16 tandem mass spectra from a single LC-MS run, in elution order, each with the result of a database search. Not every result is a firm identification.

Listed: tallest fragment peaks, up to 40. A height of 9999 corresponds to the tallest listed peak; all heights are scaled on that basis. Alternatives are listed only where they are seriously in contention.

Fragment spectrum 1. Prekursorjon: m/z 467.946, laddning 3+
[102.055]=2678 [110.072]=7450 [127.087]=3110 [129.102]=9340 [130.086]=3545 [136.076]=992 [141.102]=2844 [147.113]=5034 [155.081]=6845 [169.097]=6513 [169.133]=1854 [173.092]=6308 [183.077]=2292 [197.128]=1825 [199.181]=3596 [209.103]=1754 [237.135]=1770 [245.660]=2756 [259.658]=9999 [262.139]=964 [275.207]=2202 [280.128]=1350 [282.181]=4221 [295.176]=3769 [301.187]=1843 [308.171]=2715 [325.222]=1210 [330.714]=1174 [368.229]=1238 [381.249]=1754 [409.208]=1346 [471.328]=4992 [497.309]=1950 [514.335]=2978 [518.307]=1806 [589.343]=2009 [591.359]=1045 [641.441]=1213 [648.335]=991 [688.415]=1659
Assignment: none found

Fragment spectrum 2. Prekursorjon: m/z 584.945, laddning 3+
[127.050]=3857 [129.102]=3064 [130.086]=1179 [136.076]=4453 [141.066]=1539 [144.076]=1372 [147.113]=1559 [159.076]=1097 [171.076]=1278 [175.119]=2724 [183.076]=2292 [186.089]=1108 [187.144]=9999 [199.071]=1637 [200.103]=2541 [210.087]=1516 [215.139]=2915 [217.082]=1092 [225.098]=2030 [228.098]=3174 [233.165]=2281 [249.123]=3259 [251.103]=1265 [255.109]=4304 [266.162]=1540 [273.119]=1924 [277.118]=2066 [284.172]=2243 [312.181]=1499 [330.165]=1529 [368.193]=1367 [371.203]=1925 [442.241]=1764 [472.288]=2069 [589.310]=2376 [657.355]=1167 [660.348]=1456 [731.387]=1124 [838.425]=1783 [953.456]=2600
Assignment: [Carbamidomethyl]-NTIFESGTDAAFASHK, probability 0.70
Identified fragments: 129.10 (y1-H2O+); 130.09 (y1-NH3+); 144.08 (a1+); 147.11 (y1+); 255.11 (b2-H2O+); 266.16 (y2-H2O+); 273.12 (b2+); 284.17 (y2+); 368.19 (b3-H2O+); 371.20 (y3+); 442.24 (y4+); 589.31 (y5+); 660.35 (y6+); 731.39 (y7+)

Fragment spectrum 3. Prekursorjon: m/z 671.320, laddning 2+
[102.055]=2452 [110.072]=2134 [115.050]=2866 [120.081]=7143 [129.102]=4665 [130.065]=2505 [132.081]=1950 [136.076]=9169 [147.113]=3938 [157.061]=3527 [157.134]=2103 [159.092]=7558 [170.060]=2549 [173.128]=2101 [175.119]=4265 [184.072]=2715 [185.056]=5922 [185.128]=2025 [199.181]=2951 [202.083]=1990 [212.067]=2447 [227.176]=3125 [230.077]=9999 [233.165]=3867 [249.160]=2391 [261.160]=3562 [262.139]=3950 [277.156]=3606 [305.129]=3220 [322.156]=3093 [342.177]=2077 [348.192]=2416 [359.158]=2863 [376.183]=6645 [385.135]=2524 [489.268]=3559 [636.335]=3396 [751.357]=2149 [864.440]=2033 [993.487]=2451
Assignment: NN[Deamidated]EAYLFINDK, probability 0.75; alternatively N[Deamidated]NEAYLFINDK, probability 0.25
Identified fragments for the first candidate: 102.06 (imm E); 120.08 (imm F); 129.10 (y1-H2O+); 136.08 (imm Y); 147.11 (y1+); 202.08 (a2+); 212.07 (b2-H2O+); 230.08 (b2+); 262.14 (y2+); 348.19 (internal-AYL); 359.16 (y3-NH3+); 376.18 (y3+); 489.27 (y4+); 636.34 (y5+)

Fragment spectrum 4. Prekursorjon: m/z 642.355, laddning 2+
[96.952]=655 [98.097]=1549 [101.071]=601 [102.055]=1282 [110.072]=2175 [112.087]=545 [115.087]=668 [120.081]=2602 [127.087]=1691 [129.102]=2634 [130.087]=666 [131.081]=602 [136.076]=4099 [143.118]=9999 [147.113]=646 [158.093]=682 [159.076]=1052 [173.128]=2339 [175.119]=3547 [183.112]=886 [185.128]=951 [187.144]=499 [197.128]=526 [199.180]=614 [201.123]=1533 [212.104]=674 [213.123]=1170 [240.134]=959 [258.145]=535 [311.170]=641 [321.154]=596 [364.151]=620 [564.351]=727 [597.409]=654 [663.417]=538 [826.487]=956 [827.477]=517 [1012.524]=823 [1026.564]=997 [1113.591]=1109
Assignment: [Carbamidomethyl]-LSAEYVLLYR, probability 0.85
Identified fragments: 102.06 (imm E); 112.09 (imm R-NH3); 131.08 (internal-SA-CO); 136.08 (imm Y); 143.12 (a1+); 158.09 (y1-NH3+); 159.08 (internal-SA); 175.12 (y1+); 240.13 (b2-H2O+); 258.15 (b2+); 311.17 (b3-H2O+); 321.15 (y2-NH3+); 364.15 (internal-AEY); 564.35 (y4+); 663.42 (y5+); 826.49 (y6+); 1026.56 (y8+); 1113.59 (y9+)

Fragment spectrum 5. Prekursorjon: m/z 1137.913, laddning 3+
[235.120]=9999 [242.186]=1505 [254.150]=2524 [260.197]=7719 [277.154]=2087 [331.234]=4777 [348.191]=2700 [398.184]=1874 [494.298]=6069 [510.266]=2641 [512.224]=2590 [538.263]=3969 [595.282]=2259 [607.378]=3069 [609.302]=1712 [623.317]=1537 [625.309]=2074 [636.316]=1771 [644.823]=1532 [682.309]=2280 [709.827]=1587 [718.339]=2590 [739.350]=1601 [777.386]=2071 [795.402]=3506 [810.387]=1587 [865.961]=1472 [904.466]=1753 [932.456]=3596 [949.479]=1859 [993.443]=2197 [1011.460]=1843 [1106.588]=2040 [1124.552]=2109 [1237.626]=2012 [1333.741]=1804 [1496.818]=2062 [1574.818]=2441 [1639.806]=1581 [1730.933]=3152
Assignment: LSAEHGSLHK[Carbamyl]NAM[Oxidation]FVPHYNLNANSIIYALK, probability 0.85
Identified fragments: 235.12 (internal-PH); 242.19 (y2-H2O+); 254.15 (b3-H2O+); 260.20 (y2+); 277.15 (internal-IY); 331.23 (y3+); 348.19 (internal-IYA); 398.18 (internal-PHY); 494.30 (y4+); 510.27 (a5+); 512.22 (internal-PHYN); 538.26 (b5+); 595.28 (b6+); 607.38 (y5+); 609.30 (b11++); 625.31 (internal-PHYNL); 636.32 (b12-NH3++); 644.82 (b12++); 682.31 (b7+); 709.83 (b13-NH3++); 718.34 (b13++); 739.35 (internal-PHYNLN); 777.39 (b8-H2O+); 795.40 (b8+); 865.96 (y15++); 904.47 (a9+); 932.46 (b9+); 1333.74 (y12+); 1496.82 (y13+); 1730.93 (y15+)

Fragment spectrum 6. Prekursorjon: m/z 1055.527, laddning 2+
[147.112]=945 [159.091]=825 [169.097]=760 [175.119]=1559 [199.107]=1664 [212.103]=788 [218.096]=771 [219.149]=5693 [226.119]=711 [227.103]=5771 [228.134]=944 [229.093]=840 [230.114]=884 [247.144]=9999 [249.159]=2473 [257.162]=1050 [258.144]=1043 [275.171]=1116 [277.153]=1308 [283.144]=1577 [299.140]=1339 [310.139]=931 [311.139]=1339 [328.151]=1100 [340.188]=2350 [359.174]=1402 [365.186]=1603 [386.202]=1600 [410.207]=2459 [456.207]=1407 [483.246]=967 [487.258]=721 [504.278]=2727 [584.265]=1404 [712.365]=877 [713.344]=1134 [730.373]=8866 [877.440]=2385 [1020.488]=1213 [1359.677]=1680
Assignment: VFYLGGNPEIE[Methyl]FPETQQK, probability 0.85; alternatively VFYLGGNPE[Methyl]IEFPETQQK, probability 0.05
Identified fragments for the first candidate: 147.11 (y1+); 199.11 (internal-PE-CO); 212.10 (internal-NP); 219.15 (a2+); 227.10 (internal-PE); 228.13 (internal-LGG); 229.09 (internal-GGN); 230.11 (internal-TQ); 247.14 (b2+); 249.16 (internal-YL-CO); 257.16 (y2-H2O+); 258.14 (y2-NH3+); 275.17 (y2+); 277.15 (internal-YL); 283.14 (internal-FY-CO); 310.14 (internal-PET-H2O); 311.14 (internal-FY); 328.15 (internal-PET); 340.19 (internal-PEI); 386.20 (y3-NH3+); 410.21 (b3+); 456.21 (internal-PETQ); 483.25 (internal-PEIE[Methyl]); 504.28 (y4+); 584.27 (internal-PETQQ); 712.37 (y6-H2O+); 713.34 (y6-NH3+); 730.37 (y6+); 877.44 (y7+); 1359.68 (y11+)

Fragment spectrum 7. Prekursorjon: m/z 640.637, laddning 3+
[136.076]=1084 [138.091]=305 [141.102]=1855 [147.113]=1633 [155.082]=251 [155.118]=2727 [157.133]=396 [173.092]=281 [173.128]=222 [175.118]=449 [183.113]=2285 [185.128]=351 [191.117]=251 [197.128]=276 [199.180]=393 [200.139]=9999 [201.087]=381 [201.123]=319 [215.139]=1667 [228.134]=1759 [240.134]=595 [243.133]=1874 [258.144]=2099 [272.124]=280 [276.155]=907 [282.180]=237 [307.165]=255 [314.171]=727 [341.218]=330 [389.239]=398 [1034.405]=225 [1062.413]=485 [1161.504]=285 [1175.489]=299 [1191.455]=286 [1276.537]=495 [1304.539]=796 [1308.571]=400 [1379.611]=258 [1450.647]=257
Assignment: NILEAAFNTNYEEIEK + a sodium ion in place of a proton (+21.982 Da) (site open), probability 0.90
Identified fragments: 136.08 (imm Y); 147.11 (y1+); 173.09 (internal-EA-CO); 200.14 (a2+); 201.09 (internal-EA); 215.14 (internal-LE-CO); 228.13 (b2+); 243.13 (internal-LE); 258.14 (y2-H2O+); 272.12 (internal-EAA); 276.16 (y2+); 314.17 (internal-LEA); 341.22 (b3+); 389.24 (y3+); 1161.50 (y9+); 1308.57 (y10+); 1379.61 (y11+); 1450.65 (y12+)

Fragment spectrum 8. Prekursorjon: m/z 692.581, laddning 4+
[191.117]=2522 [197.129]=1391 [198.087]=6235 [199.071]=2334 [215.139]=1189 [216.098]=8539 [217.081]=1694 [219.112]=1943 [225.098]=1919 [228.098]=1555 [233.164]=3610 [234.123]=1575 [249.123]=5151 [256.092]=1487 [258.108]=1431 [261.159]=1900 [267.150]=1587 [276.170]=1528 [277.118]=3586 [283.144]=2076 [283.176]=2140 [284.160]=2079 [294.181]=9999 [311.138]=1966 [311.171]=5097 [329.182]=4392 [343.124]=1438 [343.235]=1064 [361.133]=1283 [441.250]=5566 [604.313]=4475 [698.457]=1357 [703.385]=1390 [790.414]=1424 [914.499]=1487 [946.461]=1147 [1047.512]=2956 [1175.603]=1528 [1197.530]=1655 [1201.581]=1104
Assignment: not identified

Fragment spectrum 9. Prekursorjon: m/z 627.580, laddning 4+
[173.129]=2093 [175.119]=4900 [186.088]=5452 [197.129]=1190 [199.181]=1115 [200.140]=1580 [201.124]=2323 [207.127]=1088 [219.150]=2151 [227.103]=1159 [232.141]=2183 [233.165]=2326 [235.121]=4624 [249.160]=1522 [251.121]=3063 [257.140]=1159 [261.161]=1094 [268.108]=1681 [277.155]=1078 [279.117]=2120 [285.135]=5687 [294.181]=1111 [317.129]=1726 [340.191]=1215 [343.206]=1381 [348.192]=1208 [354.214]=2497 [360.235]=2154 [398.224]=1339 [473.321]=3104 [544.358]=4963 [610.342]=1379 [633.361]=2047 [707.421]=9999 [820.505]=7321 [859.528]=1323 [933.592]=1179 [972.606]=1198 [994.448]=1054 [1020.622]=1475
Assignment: NAMFVPHYNLNANSIIYALKGR at M+1, probability 0.45; alternatively NAMFVPHYNLN[Deamidated]ANSIIYALKGR, probability 0.10; alternatively NAMFVPHYN[Deamidated]LNANSIIYALKGR, probability 0.10; alternatively NAMFVPHYNLNAN[Deamidated]SIIYALKGR, probability 0.10
Identified fragments for the first candidate: 173.13 (internal-SI-CO); 175.12 (y1+); 186.09 (b2+); 197.13 (internal-VP); 201.12 (internal-SI); 232.14 (y2+); 235.12 (internal-PH); 249.16 (internal-IY-CO); 251.12 (internal-MF-CO); 277.16 (internal-IY); 279.12 (internal-MF); 317.13 (b3+); 343.21 (y3-NH3+); 348.19 (internal-IYA); 354.21 (y6++); 360.24 (y3+); 473.32 (y4+); 544.36 (y5+); 707.42 (y6+); 820.51 (y7+); 933.59 (y8+); 1020.62 (y9+)

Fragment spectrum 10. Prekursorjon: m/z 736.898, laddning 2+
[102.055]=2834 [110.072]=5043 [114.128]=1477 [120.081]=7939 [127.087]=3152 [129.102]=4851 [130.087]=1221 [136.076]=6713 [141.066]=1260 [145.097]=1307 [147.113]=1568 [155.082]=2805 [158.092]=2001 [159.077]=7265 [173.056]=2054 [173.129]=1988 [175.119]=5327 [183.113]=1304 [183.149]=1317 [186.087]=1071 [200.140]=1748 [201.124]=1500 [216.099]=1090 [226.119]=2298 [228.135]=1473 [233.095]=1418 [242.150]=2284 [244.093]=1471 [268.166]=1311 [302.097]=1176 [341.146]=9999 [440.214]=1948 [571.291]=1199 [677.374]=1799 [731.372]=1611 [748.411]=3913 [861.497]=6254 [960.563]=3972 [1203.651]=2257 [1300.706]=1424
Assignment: ATPGE[Carbamidomethyl]VLANAFGLR, probability 0.75
Identified fragments: 120.08 (imm F); 145.10 (a2+); 155.08 (b2-H2O+); 158.09 (y1-NH3+); 175.12 (y1+); 242.15 (a3+); 341.15 (internal-PGE[Carbamidomethyl]); 440.21 (internal-PGE[Carbamidomethyl]V); 677.37 (y6+); 748.41 (y7+); 861.50 (y8+); 960.56 (y9+); 1203.65 (y11+); 1300.71 (y12+)

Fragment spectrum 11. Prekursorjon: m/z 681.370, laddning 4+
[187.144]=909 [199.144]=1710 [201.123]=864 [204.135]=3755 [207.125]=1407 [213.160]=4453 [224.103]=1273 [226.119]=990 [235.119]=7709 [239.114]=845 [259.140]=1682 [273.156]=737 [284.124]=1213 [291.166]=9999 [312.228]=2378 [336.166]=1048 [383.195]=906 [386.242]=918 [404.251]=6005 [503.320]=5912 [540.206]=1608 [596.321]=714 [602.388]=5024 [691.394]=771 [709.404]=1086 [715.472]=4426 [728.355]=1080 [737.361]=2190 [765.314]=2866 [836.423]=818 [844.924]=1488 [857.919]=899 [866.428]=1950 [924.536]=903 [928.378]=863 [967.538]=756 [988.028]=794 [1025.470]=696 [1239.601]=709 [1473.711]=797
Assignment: SK[Carbamyl]PHTIFLPQHTDADYILVVLSGK, probability 0.30; alternatively [Carbamyl]-SKPHTIFLPQHTDADYILVVLSGK, probability 0.05
Identified fragments for the first candidate: 199.14 (internal-VV); 201.12 (internal-LS); 204.14 (y2+); 207.13 (internal-PH-CO); 213.16 (internal-LV); 226.12 (internal-PQ); 235.12 (internal-PH); 239.11 (internal-HT); 259.14 (b2+); 273.16 (y3-H2O+); 291.17 (y3+); 312.23 (internal-LVV); 336.17 (internal-PHT); 386.24 (y4-H2O+); 404.25 (y4+); 503.32 (y5+); 596.32 (internal-PHTIF); 602.39 (y6+); 709.40 (internal-PHTIFL); 715.47 (y7+); 857.92 (b15-NH3++); 866.43 (b15++); 967.54 (b8+)

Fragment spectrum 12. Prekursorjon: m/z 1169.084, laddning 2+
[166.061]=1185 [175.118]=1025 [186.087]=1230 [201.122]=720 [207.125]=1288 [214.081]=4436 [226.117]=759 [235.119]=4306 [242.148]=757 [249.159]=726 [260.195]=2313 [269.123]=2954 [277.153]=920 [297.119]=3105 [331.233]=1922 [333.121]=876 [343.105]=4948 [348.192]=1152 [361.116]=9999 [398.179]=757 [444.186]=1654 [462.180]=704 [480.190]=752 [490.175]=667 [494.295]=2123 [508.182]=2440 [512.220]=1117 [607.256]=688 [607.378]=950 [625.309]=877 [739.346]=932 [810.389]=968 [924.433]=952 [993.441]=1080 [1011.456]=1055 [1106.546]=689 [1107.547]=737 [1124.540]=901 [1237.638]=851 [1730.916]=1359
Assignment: [Formyl]-NAM[Oxidation]FVPHYNLNANSIIYALK, probability 0.20; alternatively [Formyl]-NAM[Oxidation]FVPHYNLNANSILYALK, probability 0.20
Identified fragments for the first candidate: 186.09 (a2+); 201.12 (internal-SI); 207.13 (internal-PH-CO); 214.08 (b2+); 235.12 (internal-PH); 249.16 (internal-IY-CO); 260.20 (y2+); 277.15 (internal-IY); 297.12 (b3-CH4SO+); 331.23 (y3+); 333.12 (a3+); 343.11 (b3-H2O+); 348.19 (internal-IYA); 361.12 (b3+); 398.18 (internal-PHY); 444.19 (b4-CH4SO+); 480.19 (a4+); 490.18 (b4-H2O+); 494.30 (y4+); 508.18 (b4+); 512.22 (internal-PHYN); 607.26 (b5+); 607.38 (y5+); 625.31 (internal-PHYNL); 739.35 (internal-PHYNLN); 1730.92 (y15+)

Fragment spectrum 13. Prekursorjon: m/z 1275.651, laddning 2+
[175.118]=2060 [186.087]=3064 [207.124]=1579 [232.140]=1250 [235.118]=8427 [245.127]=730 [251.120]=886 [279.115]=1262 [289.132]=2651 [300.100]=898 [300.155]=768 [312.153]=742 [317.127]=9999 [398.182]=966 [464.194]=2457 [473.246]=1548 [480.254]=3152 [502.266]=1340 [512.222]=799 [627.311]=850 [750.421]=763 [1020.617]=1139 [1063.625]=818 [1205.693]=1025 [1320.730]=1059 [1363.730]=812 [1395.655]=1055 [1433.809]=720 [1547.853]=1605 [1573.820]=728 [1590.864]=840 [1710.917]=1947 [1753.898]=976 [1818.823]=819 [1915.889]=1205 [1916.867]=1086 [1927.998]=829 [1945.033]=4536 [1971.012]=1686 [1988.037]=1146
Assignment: NAMFVPHYNLNANSVLYALK[Carboxymethyl]GR, probability 0.35
Identified fragments: 175.12 (y1+); 186.09 (b2+); 207.12 (internal-PH-CO); 232.14 (y2+); 235.12 (internal-PH); 251.12 (internal-MF-CO); 279.12 (internal-MF); 289.13 (a3+); 300.10 (b3-NH3+); 317.13 (b3+); 398.18 (internal-PHY); 464.19 (b4+); 512.22 (internal-PHYN); 1363.73 (y12+); 1573.82 (y14-NH3+); 1590.86 (y14+); 1971.01 (y17-NH3+); 1988.04 (y17+)

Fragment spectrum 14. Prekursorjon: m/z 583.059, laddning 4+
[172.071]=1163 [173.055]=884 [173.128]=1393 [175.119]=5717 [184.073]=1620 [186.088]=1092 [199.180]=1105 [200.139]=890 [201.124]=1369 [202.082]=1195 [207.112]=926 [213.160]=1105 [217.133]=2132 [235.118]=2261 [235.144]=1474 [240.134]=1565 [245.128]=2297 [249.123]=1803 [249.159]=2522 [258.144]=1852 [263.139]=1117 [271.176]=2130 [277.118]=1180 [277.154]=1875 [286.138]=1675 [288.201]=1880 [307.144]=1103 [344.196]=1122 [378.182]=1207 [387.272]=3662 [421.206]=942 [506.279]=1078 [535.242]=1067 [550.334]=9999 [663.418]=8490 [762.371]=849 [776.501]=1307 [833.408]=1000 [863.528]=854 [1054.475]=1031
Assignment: N[Deamidated]GIYAPHWNINANSLLYVIR, probability 0.95
Identified fragments: 173.06 (b2+); 173.13 (internal-SL-CO); 175.12 (y1+); 184.07 (internal-NS-H2O); 186.09 (internal-NA); 201.12 (internal-SL); 202.08 (internal-NS); 213.16 (internal-VI); 235.12 (internal-PH); 235.14 (internal-YV-CO); 249.16 (internal-IY-CO); 258.14 (a3+); 263.14 (internal-YV); 271.18 (y2-NH3+); 277.15 (internal-IY); 286.14 (b3+); 288.20 (y2+); 387.27 (y3+); 535.24 (internal-PHWN); 550.33 (y4+); 663.42 (y5+); 762.37 (internal-PHWNIN); 776.50 (y6+); 863.53 (y7+); 1054.48 (b9+)

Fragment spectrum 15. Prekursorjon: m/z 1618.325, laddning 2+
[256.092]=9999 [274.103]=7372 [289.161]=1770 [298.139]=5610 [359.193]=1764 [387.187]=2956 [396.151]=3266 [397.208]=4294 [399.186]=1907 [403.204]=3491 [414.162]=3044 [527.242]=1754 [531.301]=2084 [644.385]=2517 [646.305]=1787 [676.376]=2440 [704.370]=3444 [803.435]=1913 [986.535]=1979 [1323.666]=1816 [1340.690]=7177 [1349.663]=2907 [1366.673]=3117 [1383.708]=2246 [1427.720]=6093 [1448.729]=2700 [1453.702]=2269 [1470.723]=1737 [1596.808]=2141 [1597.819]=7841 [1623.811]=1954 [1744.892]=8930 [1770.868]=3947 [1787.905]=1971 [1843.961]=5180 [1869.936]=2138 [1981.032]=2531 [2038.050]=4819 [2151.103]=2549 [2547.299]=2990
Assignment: unassigned

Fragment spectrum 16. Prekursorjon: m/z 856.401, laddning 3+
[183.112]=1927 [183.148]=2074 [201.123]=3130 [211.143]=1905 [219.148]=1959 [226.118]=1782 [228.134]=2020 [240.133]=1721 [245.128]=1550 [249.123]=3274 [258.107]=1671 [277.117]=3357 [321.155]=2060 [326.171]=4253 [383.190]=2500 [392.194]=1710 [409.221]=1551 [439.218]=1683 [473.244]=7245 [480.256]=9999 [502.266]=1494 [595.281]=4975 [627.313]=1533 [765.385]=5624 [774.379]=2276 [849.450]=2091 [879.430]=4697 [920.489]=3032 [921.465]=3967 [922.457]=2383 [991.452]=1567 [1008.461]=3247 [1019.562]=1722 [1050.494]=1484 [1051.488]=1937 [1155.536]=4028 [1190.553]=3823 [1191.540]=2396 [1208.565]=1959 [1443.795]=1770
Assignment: IADM[Carbamidomethyl]FPFFEGTVFENGIDAAYR, probability 0.10; alternatively IADMFPFFE[Carbamidomethyl]GTVFENGIDAAYR, probability 0.10; alternatively [Carbamidomethyl]-IADMFPFFEGTVFENGIDAAYR, probability 0.10; alternatively IAD[Carbamidomethyl]MFPFFEGTVFENGIDAAYR, probability 0.05
Identified fragments for the first candidate: 258.11 (internal-DAA); 321.16 (y2-NH3+); 392.19 (y3-NH3+); 409.22 (y3+); 480.26 (y4+); 595.28 (y5+); 765.39 (y7+); 879.43 (y8+); 991.45 (y9-NH3+); 1008.46 (y9+)

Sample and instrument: Protease used: trypsin. Peptides were fragmented with HCD.